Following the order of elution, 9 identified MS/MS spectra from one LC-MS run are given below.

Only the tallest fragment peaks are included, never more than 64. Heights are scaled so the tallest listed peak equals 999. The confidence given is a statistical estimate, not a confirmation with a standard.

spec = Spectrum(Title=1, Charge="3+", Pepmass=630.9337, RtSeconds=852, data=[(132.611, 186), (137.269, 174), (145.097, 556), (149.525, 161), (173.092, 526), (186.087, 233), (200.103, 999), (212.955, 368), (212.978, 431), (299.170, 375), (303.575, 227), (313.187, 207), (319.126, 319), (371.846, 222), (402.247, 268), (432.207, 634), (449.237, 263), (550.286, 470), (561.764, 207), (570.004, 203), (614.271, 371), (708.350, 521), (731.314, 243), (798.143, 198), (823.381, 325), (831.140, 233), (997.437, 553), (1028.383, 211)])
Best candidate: TAEDSTAAM(+15.99)SSDSATGSSAK (fairly confident, 90%)
Peak identities: y5 (449.24), y6 (550.29), y8 (708.35), y9 (823.38), y11 (997.44), b2 (173.09), y5-17 (432.21), a2 (145.10)

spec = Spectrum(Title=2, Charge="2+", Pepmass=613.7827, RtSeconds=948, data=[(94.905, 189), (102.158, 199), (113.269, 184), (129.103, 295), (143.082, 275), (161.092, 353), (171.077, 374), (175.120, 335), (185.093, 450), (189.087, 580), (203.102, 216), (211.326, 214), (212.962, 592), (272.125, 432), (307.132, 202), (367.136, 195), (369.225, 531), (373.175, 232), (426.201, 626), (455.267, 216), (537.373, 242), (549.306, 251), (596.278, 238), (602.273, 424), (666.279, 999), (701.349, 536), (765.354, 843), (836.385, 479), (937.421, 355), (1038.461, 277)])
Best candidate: STTTAVGAM(+15.99)EDK (fairly confident, 90%)
Peak identities: y6 (666.28), y7 (765.35), y9 (937.42), y10 (1038.46), b2 (189.09), b9 (836.39), y1-18 (129.10), y7-64 (701.35), b2-18 (171.08), b3-18 (272.13), b4-18 (373.18), a2 (161.09), internal TT-18 (185.09), internal TT (203.10)

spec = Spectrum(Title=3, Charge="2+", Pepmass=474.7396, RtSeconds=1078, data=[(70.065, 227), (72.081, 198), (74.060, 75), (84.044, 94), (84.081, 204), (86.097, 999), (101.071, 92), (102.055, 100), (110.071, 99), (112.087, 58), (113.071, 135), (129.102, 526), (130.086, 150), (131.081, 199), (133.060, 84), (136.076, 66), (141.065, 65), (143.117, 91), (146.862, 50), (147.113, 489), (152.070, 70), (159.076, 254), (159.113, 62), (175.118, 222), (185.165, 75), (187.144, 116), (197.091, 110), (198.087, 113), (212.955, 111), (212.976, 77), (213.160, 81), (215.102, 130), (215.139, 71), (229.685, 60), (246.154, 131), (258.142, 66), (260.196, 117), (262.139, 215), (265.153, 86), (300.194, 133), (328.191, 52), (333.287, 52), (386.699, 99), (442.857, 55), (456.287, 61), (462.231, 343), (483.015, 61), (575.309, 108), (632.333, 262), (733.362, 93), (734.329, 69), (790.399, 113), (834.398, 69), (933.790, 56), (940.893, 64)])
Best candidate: GTGTGLSEAR (confident, 99%)
Peak identities: y1 (175.12), y2 (246.15), y4 (462.23), y5 (575.31), y6 (632.33), y8 (790.40), b2 (159.08), y8-18^2 (386.70), b2-18 (141.07), b3-18 (198.09), a2 (131.08), internal GLS (258.14), imm(T) (74.06), imm(E-18) (84.04), imm(L/I) (86.10), imm(E) (102.06), imm(R-17) (112.09)

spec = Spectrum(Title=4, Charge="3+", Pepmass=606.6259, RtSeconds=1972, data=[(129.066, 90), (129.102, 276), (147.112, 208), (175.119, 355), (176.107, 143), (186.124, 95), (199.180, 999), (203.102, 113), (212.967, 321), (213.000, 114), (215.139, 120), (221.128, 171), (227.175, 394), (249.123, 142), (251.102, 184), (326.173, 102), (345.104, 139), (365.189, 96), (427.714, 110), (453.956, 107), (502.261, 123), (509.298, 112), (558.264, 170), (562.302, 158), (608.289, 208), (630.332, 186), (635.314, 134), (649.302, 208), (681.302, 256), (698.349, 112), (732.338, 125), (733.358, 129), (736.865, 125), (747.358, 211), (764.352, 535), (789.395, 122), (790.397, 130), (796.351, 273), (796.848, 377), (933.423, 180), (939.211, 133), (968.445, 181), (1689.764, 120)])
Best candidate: LLTEM(+15.99)VM(+15.99)NHSQGGAAAR (fairly confident, 90%)
Peak identities: y1 (175.12), y7 (630.33), y9^2 (427.71), y13^2 (681.30), y15^2 (796.35), b2 (227.18), y13-64^2 (649.30), y15-64^2 (764.35), a2 (199.18), y15^2 iso1 (796.85)

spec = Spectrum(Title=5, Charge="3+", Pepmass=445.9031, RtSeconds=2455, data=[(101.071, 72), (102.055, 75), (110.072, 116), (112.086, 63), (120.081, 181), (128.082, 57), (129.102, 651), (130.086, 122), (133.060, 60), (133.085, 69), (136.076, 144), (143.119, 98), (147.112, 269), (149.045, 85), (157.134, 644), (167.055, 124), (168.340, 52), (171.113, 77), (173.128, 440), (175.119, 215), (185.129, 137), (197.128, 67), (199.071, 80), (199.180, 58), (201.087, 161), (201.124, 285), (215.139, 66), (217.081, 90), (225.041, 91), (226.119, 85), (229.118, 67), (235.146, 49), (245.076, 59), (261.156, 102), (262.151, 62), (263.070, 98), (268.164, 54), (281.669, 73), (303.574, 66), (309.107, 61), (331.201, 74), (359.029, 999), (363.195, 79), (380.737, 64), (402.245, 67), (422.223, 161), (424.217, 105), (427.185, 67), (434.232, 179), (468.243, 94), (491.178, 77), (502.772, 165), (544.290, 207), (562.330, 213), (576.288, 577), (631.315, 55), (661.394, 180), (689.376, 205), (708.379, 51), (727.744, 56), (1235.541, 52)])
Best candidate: ALM(+15.99)DEVVKATSR (confident, 99%)
Peak identities: y1 (175.12), y2 (262.15), y3 (363.20), y4 (434.23), y5 (562.33), y5^2 (281.67), y6 (661.39), y6^2 (331.20), y7^2 (380.74), y9^2 (502.77), y10^2 (576.29), y11^3 (422.22), b2 (185.13), y10-64^2 (544.29), b3-64 (268.16), a2 (157.13), internal M(+15.99)DEV (491.18), imm(E) (102.06), imm(R-17) (112.09)

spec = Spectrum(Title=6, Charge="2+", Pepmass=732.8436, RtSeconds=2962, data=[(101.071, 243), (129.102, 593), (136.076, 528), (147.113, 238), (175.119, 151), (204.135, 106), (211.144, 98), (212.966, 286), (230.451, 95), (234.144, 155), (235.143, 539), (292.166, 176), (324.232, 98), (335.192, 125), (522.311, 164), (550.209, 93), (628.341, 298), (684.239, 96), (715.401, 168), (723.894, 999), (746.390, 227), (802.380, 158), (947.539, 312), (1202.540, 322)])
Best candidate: YVDGDLC(+71.04)PDQIR (fairly confident, 90%)
Peak identities: y1 (175.12), y5 (628.34), y6 (802.38), y10 (1202.54), b5 (550.21), a2 (235.14), imm(Q) (101.07), imm(Y) (136.08)

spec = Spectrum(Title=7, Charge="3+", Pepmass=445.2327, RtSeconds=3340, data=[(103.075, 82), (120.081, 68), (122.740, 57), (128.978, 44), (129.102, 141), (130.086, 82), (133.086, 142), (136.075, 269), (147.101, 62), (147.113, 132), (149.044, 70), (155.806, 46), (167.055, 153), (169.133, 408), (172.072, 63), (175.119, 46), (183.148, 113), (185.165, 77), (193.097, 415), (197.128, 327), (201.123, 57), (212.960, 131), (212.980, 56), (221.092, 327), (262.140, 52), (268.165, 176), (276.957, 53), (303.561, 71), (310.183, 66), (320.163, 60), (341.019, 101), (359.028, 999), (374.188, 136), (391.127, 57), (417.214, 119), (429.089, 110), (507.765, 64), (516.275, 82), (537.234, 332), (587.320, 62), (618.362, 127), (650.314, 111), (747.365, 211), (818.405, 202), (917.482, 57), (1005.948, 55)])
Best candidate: GYVPVAPIC(+71.04)TDK (confident, 99%)
Peak identities: y1 (147.11), y2 (262.14), y4 (537.23), y5 (650.31), y6 (747.37), y6^2 (374.19), y7 (818.41), y8 (917.48), y9^2 (507.77), b2 (221.09), b3 (320.16), b4 (417.21), b5 (516.28), b6 (587.32), y1-18 (129.10), y1-17 (130.09), a2 (193.10), internal VP-28 (169.13), internal VP (197.13), internal PVA (268.17), internal C(+71.04)TD (391.13), imm(Y) (136.08)

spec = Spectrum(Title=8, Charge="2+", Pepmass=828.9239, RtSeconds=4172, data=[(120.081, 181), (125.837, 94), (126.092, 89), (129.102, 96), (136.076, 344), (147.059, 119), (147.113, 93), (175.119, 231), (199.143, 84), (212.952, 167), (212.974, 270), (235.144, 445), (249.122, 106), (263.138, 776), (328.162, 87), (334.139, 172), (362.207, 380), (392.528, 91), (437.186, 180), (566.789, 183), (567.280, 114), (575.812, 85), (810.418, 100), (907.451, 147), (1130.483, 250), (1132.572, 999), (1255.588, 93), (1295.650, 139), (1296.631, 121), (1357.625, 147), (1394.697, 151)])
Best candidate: YVVYPQTFALNADR (fairly confident, 90%)
Peak identities: y1 (175.12), y8 (907.45), y10 (1132.57), y10^2 (566.79), y11 (1295.65), y12 (1394.70), b2 (263.14), b3 (362.21), a2 (235.14), internal VV (199.14), internal TF (249.12), imm(F) (120.08), imm(Y) (136.08)

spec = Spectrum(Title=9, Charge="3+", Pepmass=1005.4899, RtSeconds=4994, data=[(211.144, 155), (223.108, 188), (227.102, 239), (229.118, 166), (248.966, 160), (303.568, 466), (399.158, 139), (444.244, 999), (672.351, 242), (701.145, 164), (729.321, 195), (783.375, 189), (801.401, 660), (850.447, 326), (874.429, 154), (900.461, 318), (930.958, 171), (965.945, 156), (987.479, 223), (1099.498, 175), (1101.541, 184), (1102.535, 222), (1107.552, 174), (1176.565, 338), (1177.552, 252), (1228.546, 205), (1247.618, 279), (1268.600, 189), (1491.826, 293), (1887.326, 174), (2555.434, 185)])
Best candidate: SLEPLPASGPDFGALGEEAEFVEVEPEAK (fairly confident, 90%)
Peak identities: y4 (444.24), y6 (672.35), y7 (801.40), y8 (900.46), y10 (1176.57), y11 (1247.62), b13 (1268.60), y7-18 (783.38), internal PL (211.14), internal EP (227.10), internal VE (229.12)

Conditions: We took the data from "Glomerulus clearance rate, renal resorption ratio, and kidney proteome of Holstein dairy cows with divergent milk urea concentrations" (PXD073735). Source species: Bos taurus. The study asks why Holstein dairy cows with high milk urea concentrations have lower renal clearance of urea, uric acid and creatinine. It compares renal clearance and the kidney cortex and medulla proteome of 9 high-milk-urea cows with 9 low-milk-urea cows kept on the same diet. The sample: strain: German Holstein; material: kidney cortex and medulla; medium: total mixed ration, 15% crude protein. Protease used: trypsin. Analysis was carried out on Q Exactive HF.